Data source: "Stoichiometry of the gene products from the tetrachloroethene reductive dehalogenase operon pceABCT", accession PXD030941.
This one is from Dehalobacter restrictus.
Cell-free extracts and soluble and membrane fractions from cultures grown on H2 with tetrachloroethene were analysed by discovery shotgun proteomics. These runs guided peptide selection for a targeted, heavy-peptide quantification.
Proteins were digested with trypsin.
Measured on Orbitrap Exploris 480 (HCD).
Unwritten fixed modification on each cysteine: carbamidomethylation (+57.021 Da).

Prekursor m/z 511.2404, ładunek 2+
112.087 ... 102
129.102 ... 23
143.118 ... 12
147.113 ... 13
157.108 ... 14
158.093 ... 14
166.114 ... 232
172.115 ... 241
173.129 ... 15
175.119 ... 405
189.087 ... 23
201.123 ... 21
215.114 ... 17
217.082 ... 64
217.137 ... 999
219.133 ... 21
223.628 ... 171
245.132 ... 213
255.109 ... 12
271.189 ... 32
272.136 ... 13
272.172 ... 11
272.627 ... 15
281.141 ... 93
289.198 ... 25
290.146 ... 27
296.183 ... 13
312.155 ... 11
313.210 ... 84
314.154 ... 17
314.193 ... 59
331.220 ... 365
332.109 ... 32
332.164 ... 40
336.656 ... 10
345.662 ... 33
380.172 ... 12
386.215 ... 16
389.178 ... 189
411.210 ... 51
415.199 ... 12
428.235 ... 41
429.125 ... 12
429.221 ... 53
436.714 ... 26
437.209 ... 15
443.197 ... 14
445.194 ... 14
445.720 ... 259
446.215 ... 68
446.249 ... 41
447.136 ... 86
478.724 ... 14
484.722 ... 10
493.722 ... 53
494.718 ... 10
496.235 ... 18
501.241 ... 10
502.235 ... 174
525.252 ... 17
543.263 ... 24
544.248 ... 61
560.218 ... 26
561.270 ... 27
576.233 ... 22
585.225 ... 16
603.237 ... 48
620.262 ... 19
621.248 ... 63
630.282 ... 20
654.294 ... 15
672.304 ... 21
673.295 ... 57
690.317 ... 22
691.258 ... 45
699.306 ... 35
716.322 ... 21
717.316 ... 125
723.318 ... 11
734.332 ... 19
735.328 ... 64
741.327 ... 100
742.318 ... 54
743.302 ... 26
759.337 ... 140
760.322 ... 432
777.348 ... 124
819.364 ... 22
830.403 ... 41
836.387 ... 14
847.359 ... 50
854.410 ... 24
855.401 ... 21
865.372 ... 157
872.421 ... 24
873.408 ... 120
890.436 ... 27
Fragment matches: y1 +R 175.12, y2 +R 331.22, y3 +D 446.25, y4 +D 561.27, y4^2 281.14, y5 +E 690.32, y5^2 345.66, y6 +S 777.35, y6^2 389.18, y7 +L 890.44, y7^2 445.72, b2 +ML 245.13, b3 +S 332.16, b5 +ED 576.23, b6 +D 691.26, b7 +R 847.36, y1-H2O 157.11, y1-NH3 158.09, y2-H2O 313.21, y2-NH3 314.19, y3-H2O 428.24, y3-NH3 429.22, y4-H2O 543.26, y4-NH3 544.25, y4-H2O^2 272.14, y4-NH3^2 272.63, y5-H2O 672.30, y5-NH3 673.30, y5-H2O^2 336.66, y6-H2O 759.34, y6-NH3 760.32, y6-H2O^2 380.17, y7-H2O 872.42, y7-NH3 873.41, y7-H2O^2 436.71, y7-NH3^2 437.21, b3-H2O 314.15, b4-H2O 443.20, a2 217.14, a7 819.36, parent-H2O^2 502.24, int. LS-CO 173.13, int. SE-CO 189.09, int. LS 201.12, int. SE 217.08, int. SED 332.11, int. LSED 445.19, int. SEDD 447.14, immonium R-NH3 112.09
ID: MLSEDDRR (99%)
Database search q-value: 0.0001
Source protein: AsnC family transcriptional regulator (GQ588_09330, A0A857DJD6)
Residues: 1-8